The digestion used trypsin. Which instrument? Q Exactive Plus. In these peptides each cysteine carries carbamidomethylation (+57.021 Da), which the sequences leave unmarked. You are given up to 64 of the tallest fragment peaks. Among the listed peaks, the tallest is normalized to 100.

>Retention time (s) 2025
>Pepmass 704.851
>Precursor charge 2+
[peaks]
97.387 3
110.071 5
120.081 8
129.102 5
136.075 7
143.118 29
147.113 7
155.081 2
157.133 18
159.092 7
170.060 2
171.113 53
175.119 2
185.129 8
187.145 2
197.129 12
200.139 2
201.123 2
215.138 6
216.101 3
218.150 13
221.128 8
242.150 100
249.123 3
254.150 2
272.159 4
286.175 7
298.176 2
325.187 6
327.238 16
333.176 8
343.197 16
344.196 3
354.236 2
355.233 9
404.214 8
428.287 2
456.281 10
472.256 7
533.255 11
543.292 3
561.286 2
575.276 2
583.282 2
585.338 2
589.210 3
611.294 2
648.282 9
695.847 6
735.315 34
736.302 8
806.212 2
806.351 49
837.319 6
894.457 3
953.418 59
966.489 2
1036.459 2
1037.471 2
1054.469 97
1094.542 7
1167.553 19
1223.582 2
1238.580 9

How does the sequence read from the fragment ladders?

Given a precursor m/z of 704.851 and a charge of 2+, the neutral mass equals 1407.687 Da.

In the y series, reading runs from the C-terminus and begins at water plus a proton (19.018):
y1 147.113: +128.095 = K
y2 218.150: +71.037 = A
y3 333.176: +115.026 = D
y4 404.214: +71.038 = A
y5 533.255: +129.041 = E
y6 648.282: +115.027 = D
y7 735.315: +87.033 = S
y8 806.351: +71.036 = A
y9 953.418: +147.067 = F
y10 1054.469: +101.051 = T
y11 1167.553: +113.084 = L/I
y12 1238.580: +71.027 = A
MH+ minus the last y ion: 170.11 = a mass that would fit A + V, or G + L/I

b series, N-terminal residue first, counted from a proton (1.007):
b2 171.113: +170.106 = a mass that would fit A + V, or G + L/I
b3 242.150: +71.037 = A
b4 355.233: +113.083 = L/I
b5 456.281: +101.048 = T

Together the steps give <gap 170.106>ALTFASDEADAK, with each open stretch written as its mass. L is written for L/I.

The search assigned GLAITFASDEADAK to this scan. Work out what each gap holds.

Gap 170.106 -> GL (170.106)
Its calculated mass is 1407.688 Da, and the precursor gives 1407.687.

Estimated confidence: 99%
Assignments:
imm F 120.081
y1-H2O 129.102
a2 143.118
y1 147.113
internal-LA-CO 157.133
b2 171.113
internal-LA 185.129
internal-IT-CO 187.145
internal-IT-H2O 197.129
y2-H2O 200.139
y2-NH3 201.123
internal-IT 215.138
y2 218.150
internal-TF-CO 221.128
b3 242.150
internal-TF 249.123
internal-AIT 286.175
a4 327.238
y3 333.176
b4 355.233
y4 404.214
a5 428.287
b5 456.281
y5 533.255
y11-H2O^2 575.276
b6-H2O 585.338
y6 648.282
prec-H2O^2 695.847
y7 735.315
y8 806.351
y9 953.418
y10-H2O 1036.459
y10-H2O isotope 1037.471
y10 1054.469
y11 1167.553
y12 1238.580